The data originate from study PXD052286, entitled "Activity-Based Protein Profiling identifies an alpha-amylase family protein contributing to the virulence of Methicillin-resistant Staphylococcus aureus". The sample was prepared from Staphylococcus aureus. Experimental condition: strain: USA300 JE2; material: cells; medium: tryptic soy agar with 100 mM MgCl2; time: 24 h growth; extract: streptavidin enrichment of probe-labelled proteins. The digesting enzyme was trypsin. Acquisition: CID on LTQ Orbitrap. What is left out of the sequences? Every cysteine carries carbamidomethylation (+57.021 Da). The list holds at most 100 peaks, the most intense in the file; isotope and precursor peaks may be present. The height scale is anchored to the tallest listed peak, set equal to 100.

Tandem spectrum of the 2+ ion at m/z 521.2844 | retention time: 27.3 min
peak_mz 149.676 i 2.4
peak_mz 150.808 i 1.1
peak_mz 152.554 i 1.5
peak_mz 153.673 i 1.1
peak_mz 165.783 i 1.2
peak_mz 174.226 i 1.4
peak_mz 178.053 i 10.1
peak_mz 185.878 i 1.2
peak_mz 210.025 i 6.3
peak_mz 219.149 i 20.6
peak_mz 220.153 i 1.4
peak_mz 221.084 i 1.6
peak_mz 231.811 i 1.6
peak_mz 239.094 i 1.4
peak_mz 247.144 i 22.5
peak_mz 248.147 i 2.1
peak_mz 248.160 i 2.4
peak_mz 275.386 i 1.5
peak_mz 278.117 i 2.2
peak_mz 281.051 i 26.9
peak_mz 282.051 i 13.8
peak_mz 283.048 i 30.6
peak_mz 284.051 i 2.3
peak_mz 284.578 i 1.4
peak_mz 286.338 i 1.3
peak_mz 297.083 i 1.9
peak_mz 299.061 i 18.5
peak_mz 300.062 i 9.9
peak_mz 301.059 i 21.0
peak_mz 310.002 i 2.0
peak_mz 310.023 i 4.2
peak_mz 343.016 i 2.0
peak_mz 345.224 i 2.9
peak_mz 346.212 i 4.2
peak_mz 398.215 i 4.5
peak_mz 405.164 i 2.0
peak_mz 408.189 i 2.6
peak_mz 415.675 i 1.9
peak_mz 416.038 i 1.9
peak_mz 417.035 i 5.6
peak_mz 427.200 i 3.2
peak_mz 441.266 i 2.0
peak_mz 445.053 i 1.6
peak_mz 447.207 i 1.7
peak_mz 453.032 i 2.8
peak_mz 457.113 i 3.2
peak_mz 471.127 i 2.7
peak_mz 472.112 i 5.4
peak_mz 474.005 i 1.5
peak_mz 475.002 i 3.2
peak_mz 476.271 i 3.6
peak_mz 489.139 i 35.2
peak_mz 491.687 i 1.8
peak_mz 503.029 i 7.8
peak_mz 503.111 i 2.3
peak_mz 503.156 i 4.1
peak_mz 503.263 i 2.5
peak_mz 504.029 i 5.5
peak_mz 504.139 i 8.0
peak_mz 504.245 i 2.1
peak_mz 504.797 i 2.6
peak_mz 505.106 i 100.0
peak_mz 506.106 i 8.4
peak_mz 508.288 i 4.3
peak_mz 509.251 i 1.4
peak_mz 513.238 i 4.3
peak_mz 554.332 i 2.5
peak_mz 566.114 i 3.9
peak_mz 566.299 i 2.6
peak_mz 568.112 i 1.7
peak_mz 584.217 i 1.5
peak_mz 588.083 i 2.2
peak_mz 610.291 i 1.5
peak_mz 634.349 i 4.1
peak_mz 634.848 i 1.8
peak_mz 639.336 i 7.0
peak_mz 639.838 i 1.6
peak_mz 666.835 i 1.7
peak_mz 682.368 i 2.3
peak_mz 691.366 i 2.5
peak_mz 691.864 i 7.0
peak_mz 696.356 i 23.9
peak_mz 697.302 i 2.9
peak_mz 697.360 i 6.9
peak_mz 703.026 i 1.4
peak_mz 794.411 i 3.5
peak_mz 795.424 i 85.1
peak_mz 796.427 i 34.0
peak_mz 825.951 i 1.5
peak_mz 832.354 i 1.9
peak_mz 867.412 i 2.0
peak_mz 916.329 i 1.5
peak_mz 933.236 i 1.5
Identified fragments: 219.149 = a2, 220.153 = a2 isotope, 247.144 = b2, 248.147 = b2 isotope, 248.160 = y2, 346.212 = b3, 398.215 = y7++, 476.271 = y4, 566.299 = b5, 639.336 = y5, 696.356 = y6, 697.360 = y6 isotope, 794.411 = b7, 795.424 = y7, 796.427 = y7 isotope
Top hit: FVVGYVETK, 99%
Modifications: none
Formula: C50H76N10O14
Theoretical neutral mass: 1040.5542 Da
Precursor error: -0.0 ppm
Explained intensity: 33%
Bonds covered: 5 of 8
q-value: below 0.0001
Precursor neutral mass: 1040.554 Da
Order not fixed by the main ion series: F1-V2, V6-E7, T8-K9